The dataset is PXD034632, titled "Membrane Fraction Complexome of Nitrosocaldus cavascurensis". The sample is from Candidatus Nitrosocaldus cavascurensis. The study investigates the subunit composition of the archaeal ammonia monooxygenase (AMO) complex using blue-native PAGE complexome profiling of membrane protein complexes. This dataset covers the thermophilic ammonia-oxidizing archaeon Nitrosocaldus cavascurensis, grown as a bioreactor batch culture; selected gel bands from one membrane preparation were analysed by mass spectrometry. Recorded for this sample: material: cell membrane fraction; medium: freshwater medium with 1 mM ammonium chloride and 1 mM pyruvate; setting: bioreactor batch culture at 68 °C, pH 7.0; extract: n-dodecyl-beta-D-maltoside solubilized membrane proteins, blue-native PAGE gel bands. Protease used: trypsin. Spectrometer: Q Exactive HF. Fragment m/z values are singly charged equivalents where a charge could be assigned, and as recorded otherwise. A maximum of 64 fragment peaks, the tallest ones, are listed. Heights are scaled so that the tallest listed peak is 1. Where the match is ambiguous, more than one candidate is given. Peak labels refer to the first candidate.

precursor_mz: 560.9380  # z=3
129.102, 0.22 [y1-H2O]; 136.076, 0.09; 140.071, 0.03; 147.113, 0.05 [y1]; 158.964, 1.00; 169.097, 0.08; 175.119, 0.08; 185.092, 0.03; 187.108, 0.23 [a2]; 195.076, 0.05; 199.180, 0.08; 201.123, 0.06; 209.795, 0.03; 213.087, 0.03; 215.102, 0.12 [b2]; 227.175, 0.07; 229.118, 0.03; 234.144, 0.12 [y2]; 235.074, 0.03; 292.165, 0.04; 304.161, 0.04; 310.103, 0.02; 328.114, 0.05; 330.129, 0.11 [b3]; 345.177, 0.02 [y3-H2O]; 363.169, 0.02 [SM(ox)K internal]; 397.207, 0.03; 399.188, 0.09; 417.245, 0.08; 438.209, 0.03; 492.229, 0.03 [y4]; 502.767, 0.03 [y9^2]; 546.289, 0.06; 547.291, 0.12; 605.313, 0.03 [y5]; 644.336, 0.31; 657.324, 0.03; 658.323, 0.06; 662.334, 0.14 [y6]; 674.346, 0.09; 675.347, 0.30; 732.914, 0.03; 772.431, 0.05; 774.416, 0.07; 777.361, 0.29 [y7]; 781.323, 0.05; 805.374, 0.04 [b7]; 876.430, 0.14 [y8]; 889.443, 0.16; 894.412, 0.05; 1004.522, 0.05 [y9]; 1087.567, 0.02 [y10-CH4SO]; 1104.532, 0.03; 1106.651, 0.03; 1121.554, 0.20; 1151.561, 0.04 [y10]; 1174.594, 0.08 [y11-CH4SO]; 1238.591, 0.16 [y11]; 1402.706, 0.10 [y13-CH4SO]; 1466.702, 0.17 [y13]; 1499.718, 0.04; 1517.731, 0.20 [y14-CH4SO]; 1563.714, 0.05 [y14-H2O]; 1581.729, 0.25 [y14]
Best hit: VDDLSM(ox)KVN(deam)GLEESK
How sure: almost certain
Modifications: oxidation on M6 and deamidation on N9 | Calculated monoisotopic mass: 1679.7924 Da | Precursor error: -0.1 ppm | Share of listed intensity explained: 42% | Bonds covered: 13 of 14 | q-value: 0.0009 | From protein: Uncharacterized protein (NCAV_1579, A0A2K5AT13) | Residues: 172-186 | Neutral mass: 1679.792 Da